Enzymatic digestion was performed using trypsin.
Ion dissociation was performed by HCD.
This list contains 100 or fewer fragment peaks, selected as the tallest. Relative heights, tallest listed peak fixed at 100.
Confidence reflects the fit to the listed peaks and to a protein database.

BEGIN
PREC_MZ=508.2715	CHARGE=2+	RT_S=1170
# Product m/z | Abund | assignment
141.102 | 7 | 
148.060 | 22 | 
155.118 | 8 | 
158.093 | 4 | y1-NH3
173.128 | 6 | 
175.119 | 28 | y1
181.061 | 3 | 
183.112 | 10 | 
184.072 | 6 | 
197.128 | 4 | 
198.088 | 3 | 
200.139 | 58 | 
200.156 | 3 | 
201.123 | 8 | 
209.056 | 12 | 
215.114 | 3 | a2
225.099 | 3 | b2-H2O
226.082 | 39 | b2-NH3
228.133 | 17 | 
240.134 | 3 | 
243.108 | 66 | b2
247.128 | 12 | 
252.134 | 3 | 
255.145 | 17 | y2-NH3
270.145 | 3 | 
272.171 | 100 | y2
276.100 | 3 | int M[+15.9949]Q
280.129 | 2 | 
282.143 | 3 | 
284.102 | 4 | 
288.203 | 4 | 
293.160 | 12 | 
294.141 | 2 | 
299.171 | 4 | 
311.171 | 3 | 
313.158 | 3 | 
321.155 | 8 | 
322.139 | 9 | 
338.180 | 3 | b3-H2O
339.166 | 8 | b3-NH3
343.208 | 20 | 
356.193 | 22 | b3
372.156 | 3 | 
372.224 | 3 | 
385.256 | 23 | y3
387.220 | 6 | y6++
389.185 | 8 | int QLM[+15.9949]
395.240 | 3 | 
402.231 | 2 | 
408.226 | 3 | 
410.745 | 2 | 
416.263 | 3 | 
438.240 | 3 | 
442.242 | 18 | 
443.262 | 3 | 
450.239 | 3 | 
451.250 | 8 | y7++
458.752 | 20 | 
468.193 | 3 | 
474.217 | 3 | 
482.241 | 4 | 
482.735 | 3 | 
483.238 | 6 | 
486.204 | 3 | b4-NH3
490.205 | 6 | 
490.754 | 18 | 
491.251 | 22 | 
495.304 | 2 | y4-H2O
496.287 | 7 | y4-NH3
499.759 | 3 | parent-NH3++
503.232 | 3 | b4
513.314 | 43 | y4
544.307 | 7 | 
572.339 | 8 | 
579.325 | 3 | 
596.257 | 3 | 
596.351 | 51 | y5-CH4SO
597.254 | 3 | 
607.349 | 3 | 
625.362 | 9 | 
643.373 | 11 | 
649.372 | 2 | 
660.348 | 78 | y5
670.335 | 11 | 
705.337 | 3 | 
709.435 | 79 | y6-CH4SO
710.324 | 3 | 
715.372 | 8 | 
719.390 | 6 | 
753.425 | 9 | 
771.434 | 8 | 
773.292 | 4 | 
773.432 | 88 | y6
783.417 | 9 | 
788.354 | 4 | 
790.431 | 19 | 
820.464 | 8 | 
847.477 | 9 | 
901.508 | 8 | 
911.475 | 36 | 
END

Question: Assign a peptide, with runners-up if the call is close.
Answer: NQLM[+15.9949]QLPR
Match confidence: high, 99%

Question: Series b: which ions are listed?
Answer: b2, b3 and b4.

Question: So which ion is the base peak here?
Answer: m/z 272.171 is identified as y2, representing the last 2 residues (PR), charge 1+.